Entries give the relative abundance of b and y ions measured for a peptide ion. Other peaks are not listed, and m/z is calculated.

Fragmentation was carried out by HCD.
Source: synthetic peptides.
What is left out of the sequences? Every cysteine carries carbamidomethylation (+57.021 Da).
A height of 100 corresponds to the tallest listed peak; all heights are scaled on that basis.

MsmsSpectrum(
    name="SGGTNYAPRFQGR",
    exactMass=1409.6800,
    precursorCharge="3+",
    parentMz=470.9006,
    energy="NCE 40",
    data=[(145.0608, 90, "b2"), (175.1190, 53, "y1"), (202.0822, 29, "b3"), (232.1404, 12, "y2"), (303.1299, 4, "b4"), (332.1879, 5, "y5^2+"), (360.1990, 12, "y3"), (380.7143, 100, "y6^2+"), (416.2328, 99, "y7^2+"), (497.7645, 100, "y8^2+"), (507.2674, 27, "y4"), (554.7859, 92, "y9^2+"), (605.3098, 37, "y10^2+"), (633.8206, 73, "y11^2+"), (662.3312, 61, "y12^2+"), (760.4213, 5, "y6"), (831.4584, 2, "y7")]
)

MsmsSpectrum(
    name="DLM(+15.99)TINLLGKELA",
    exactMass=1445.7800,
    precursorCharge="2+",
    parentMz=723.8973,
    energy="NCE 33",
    data=[(203.1390, 57, "y2"), (229.1183, 80, "b2"), (332.1816, 7, "y3"), (376.1537, 90, "b3"), (429.2582, 7, "y8^2+"), (460.2766, 30, "y4"), (477.2014, 50, "b4"), (517.2980, 100, "y5"), (558.3101, 8, "b10^2+"), (590.2854, 18, "b5"), (622.8314, 33, "b11^2+"), (630.3821, 53, "y6"), (679.3734, 7, "b12^2+"), (704.3284, 13, "b6"), (743.4662, 25, "y7"), (817.4124, 45, "b7"), (857.5091, 64, "y8"), (930.4965, 23, "b8"), (970.5931, 18, "y9"), (987.5179, 9, "b9"), (1071.6409, 30, "y10"), (1218.6763, 6, "y11"), (1244.6555, 33, "b11")]
)

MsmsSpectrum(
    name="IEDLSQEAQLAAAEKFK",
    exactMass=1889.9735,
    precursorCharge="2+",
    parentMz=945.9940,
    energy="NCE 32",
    data=[(147.1128, 6, "y1"), (243.1339, 30, "b2"), (294.1812, 18, "y2"), (358.1609, 100, "b3"), (422.2762, 19, "y3"), (471.2449, 12, "b4"), (551.3188, 18, "y4"), (558.2770, 6, "b5"), (622.3559, 24, "y5"), (667.3591, 2, "y12^2+"), (686.3356, 4, "b6"), (693.3930, 28, "y6"), (710.8752, 7, "y13^2+"), (764.4301, 34, "y7"), (767.4172, 7, "y14^2+"), (799.4070, 3, "b15^2+"), (815.3781, 5, "b7"), (824.9307, 5, "y15^2+"), (877.5142, 26, "y8"), (886.4153, 5, "b8"), (889.4520, 4, "y16^2+"), (1005.5728, 17, "y9"), (1014.4738, 4, "b9"), (1076.6099, 37, "y10"), (1127.5579, 3, "b10"), (1205.6525, 30, "y11"), (1333.7111, 14, "y12"), (1420.7430, 30, "y13"), (1533.8271, 3, "y14"), (1648.8541, 5, "y15")]
)

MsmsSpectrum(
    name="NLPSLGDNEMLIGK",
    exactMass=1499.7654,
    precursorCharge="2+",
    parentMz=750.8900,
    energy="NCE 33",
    data=[(147.1128, 13, "y1"), (204.1343, 60, "y2"), (228.1343, 32, "b2"), (317.2183, 27, "y3"), (325.1870, 11, "b3"), (412.2191, 3, "b4"), (430.3024, 14, "y4"), (525.3031, 1, "b5"), (545.2841, 3, "y10^2+"), (561.3429, 11, "y5"), (588.8001, 1, "y11^2+"), (637.3265, 100, "y12^2+"), (690.3855, 6, "y6"), (693.8685, 2, "y13^2+"), (697.3515, 1, "b7"), (804.4284, 15, "y7"), (919.4553, 9, "y8"), (976.4768, 52, "y9"), (1089.5609, 29, "y10"), (1176.5929, 32, "y11"), (1184.5616, 1, "b11"), (1273.6456, 55, "y12")]
)

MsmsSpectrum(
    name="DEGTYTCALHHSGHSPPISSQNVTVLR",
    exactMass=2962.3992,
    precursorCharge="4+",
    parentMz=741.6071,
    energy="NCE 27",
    data=[(175.1190, 14, "y1"), (245.0768, 72, "b2"), (288.2030, 11, "y2"), (294.1974, 2, "y5^2+"), (302.0983, 17, "b3"), (351.2189, 3, "y6^2+"), (387.2714, 12, "y3"), (403.1460, 16, "b4"), (415.2481, 6, "y7^2+"), (458.7642, 4, "y8^2+"), (488.3191, 100, "y4"), (584.2461, 3, "b16^3+"), (587.3875, 33, "y5"), (654.2917, 3, "b18^3+"), (655.8750, 67, "y12^2+"), (683.3024, 6, "b19^3+"), (701.4304, 67, "y6"), (712.3131, 5, "b20^3+"), (754.9993, 4, "b21^3+"), (783.8231, 3, "b14^2+"), (793.0136, 14, "b22^3+"), (800.0730, 18, "y22^3+"), (826.0364, 5, "b23^3+"), (827.3392, 6, "b15^2+"), (829.4890, 15, "y7"), (854.4274, 27, "y23^3+"), (875.8655, 3, "b16^2+"), (888.1100, 11, "y24^3+"), (907.1171, 56, "y25^3+"), (916.5211, 12, "y8"), (924.3919, 4, "b17^2+"), (977.0061, 5, "y18^2+"), (980.9340, 24, "b18^2+"), (1003.5531, 26, "y9"), (1024.4500, 6, "b19^2+"), (1067.9659, 9, "b20^2+"), (1131.9952, 13, "b21^2+"), (1148.4677, 3, "b10"), (1189.0167, 14, "b22^2+"), (1199.6058, 4, "y22^2+"), (1213.6899, 5, "y11"), (1310.7427, 8, "y12")]
)

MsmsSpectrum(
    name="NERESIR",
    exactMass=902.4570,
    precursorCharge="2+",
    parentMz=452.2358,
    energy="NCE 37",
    data=[(175.1190, 100, "y1"), (244.0928, 9, "b2"), (288.2030, 14, "y2"), (308.6379, 1, "b5^2+"), (330.6930, 35, "y5^2+"), (375.2350, 41, "y3"), (395.2143, 8, "y6^2+"), (400.1939, 18, "b3"), (504.2776, 64, "y4"), (529.2365, 13, "b4"), (616.2686, 47, "b5"), (729.3526, 19, "b6")]
)

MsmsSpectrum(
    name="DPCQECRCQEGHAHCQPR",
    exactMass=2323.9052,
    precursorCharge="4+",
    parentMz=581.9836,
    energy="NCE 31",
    data=[(175.1190, 1, "y1"), (213.0870, 14, "b2"), (272.1717, 4, "y2"), (349.1636, 17, "y5^2+"), (373.1176, 15, "b3"), (384.6821, 12, "y6^2+"), (400.2303, 5, "y3"), (453.2116, 5, "y7^2+"), (481.7223, 18, "y8^2+"), (501.1762, 3, "b4"), (512.5616, 9, "y12^3+"), (546.2436, 8, "y9^2+"), (560.2609, 26, "y4"), (565.9052, 37, "y13^3+"), (608.9194, 45, "y14^3+"), (651.6055, 75, "y15^3+"), (690.2882, 6, "y11^2+"), (697.3198, 22, "y5"), (704.9491, 100, "y16^3+"), (737.3000, 7, "y17^3+"), (768.3570, 10, "y6"), (779.2850, 2, "b12^2+"), (912.8754, 1, "y14^2+"), (962.4373, 1, "y8")]
)